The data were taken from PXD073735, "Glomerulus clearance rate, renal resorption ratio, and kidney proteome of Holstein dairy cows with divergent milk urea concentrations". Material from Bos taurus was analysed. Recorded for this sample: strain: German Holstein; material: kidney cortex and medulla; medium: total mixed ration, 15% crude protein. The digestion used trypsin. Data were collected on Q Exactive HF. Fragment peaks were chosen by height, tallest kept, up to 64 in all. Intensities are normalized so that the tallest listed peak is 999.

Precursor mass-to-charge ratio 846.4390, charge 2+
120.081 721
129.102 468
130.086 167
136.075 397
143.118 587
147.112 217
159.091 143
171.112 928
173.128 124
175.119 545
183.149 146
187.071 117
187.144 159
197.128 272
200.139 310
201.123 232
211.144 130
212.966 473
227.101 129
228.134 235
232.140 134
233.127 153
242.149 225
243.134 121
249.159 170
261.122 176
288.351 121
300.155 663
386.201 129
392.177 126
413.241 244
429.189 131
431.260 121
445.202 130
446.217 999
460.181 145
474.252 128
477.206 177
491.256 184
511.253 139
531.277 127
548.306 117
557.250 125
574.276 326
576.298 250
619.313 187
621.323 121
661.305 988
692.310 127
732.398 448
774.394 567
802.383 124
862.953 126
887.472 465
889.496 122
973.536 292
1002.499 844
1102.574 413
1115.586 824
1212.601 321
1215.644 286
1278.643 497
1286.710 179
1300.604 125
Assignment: SGFNALEQILQSTAGR
Match confidence: very strong, 99%
Monoisotopic mass: 1690.8638 Da
Mass error: -0.2 ppm
Intensity explained: 18%
Bond coverage: 9 of 15
Source protein: Maleylacetoacetate isomerase (GSTZ1, A0AAA9TXU3)
Protein's organism: Bos taurus
Termini: one end was not made by the enzyme
Explained peaks: 120.081 is F immonium | 175.119 is y1 | 232.140 is y2 | 460.181 is b5-NH3 | 477.206 is b5 | 491.256 is y5 | 619.313 is y6 | 732.398 is y7 | 973.536 is y9 | 1102.574 is y10 | 1286.710 is y12
Another precursor seems to contribute: GLELYLDLLSQPC[Propionamide]R (2+), giving 171.112 is b2 | 300.155 is b3 | 413.241 is b4 | 446.217 is y3 | 574.276 is y4 | 576.298 is b5 | 661.305 is y5 | 774.394 is y6 | 887.472 is y7 | 1002.499 is y8 | 1115.586 is y9 | 1278.643 is y10